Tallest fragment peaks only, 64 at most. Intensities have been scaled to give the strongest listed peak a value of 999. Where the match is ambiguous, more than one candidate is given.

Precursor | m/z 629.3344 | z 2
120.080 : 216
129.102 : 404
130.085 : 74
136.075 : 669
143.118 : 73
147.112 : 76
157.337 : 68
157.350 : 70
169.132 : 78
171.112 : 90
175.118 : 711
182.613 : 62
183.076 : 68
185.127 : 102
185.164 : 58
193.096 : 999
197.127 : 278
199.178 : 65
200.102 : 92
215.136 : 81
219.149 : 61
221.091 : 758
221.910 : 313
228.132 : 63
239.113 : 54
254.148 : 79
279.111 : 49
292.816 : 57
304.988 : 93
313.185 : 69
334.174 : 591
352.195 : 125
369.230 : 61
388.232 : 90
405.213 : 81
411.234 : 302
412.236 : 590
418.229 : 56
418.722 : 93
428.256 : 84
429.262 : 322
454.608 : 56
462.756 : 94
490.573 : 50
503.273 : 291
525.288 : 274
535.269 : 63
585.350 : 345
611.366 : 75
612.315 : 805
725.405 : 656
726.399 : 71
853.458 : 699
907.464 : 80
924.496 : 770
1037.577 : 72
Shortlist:
#1 GYLAQLSHNVR (near certain, 99%)
Mods: none | Formula: C55H88N18O16 | Bonds covered: 8 of 10 | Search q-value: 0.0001 | Protein match: Divergent protein kinase domain 2A (Dipk2a, Q3USZ8) | Species: Mus musculus | Neutral mass: 1256.654 Da
Assignments:
120.080 : 216 [?]
129.102 : 404 [?]
130.085 : 74 [?]
136.075 : 669 [Imm-Y]
143.118 : 73 [?]
147.112 : 76 [?]
157.337 : 68 [?]
157.350 : 70 [?]
169.132 : 78 [?]
171.112 : 90 [?]
175.118 : 711 [y1]
182.613 : 62 [?]
183.076 : 68 [?]
185.127 : 102 [internal LA]
185.164 : 58 [?]
193.096 : 999 [a2]
197.127 : 278 [?]
199.178 : 65 [?]
200.102 : 92 [internal AQ]
215.136 : 81 [?]
219.149 : 61 [?]
221.091 : 758 [b2]
221.910 : 313 [?]
228.132 : 63 [?]
239.113 : 54 [?]
254.148 : 79 [?]
279.111 : 49 [?]
292.816 : 57 [?]
304.988 : 93 [?]
313.185 : 69 [internal LAQ]
334.174 : 591 [b3]
352.195 : 125 [?]
369.230 : 61 [?]
388.232 : 90 [y3]
405.213 : 81 [b4]
411.234 : 302 [?]
412.236 : 590 [?]
418.229 : 56 [y7-H2O^2+]
418.722 : 93 [y7-NH3^2+]
428.256 : 84 [?]
429.262 : 322 [?]
454.608 : 56 [?]
462.756 : 94 [y8^2+]
490.573 : 50 [?]
503.273 : 291 [?]
525.288 : 274 [y4]
535.269 : 63 [?]
585.350 : 345 [?]
611.366 : 75 [?]
612.315 : 805 [y5]
725.405 : 656 [y6]
726.399 : 71 [?]
853.458 : 699 [y7]
907.464 : 80 [y8-NH3]
924.496 : 770 [y8]
1037.577 : 72 [y9]

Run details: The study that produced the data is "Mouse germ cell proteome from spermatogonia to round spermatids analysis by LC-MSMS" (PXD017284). Biological source: Mus musculus. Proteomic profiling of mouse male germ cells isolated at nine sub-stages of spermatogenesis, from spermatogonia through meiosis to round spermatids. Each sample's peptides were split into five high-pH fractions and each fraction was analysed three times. Experimental condition: material: male germ cells; fraction: fraction 5. Protease used: trypsin. Instrument: Q Exactive HF (fragmentation by HCD).